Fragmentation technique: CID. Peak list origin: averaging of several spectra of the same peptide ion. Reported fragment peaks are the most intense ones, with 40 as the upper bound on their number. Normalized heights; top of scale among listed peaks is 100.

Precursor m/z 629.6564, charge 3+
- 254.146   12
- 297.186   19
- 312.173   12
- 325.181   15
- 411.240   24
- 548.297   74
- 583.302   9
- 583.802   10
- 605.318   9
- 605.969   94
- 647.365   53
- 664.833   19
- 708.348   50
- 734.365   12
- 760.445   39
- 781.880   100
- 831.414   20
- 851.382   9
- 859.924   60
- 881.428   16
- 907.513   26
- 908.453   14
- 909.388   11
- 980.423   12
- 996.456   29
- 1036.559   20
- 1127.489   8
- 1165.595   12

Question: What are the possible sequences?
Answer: APGVFSYEEFLVHVHR
Confidence: 0.99
Not ruled out: n/a

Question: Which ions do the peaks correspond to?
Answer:
m/z 254.146: int. PGV
m/z 297.186: a4
m/z 312.173: y2
m/z 325.181: b4
m/z 411.240: y3
m/z 548.297: y4
m/z 583.302: y9^2
m/z 583.802: y9^2 iso1
m/z 605.969: y15^3
m/z 647.365: y5
m/z 664.833: y10^2
m/z 708.348: y11^2
m/z 760.445: y6
m/z 781.880: y12^2
m/z 831.414: y13^2
m/z 851.382: b8
m/z 859.924: y14^2
m/z 907.513: y7
m/z 908.453: y15^2
m/z 980.423: b9
m/z 1036.559: y8
m/z 1127.489: b10
m/z 1165.595: y9